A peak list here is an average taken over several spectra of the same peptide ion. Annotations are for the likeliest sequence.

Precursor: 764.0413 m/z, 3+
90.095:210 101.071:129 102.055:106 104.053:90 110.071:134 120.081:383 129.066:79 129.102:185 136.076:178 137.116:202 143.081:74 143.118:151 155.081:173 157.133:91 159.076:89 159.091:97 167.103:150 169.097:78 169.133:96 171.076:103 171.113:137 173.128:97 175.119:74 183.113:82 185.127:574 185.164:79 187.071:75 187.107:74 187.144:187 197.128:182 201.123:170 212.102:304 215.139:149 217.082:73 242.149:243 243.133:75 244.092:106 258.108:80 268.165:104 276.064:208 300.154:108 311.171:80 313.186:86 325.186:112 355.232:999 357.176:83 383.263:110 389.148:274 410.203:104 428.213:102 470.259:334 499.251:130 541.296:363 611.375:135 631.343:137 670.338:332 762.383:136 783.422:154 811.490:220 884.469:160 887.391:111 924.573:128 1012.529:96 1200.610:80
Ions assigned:
101.071 → a_2
102.055 → imm. E
104.053 → imm. M
120.081 → imm. F
129.066 → b_2
159.076 → y_1-NH3
242.149 → b_3
Candidates, best first:
* GALPNIPGMELTDN[Deamidated]LMAFVER[Deamidated], 25%
* GALPN[Deamidated]IPGMELTDNLMAFVER[Deamidated], 20%
* GALPN[Deamidated]IPGMELTDN[Deamidated]LMAFVER, 15%

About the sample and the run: Organism(s): Escherichia coli. Fragmentation | HCD.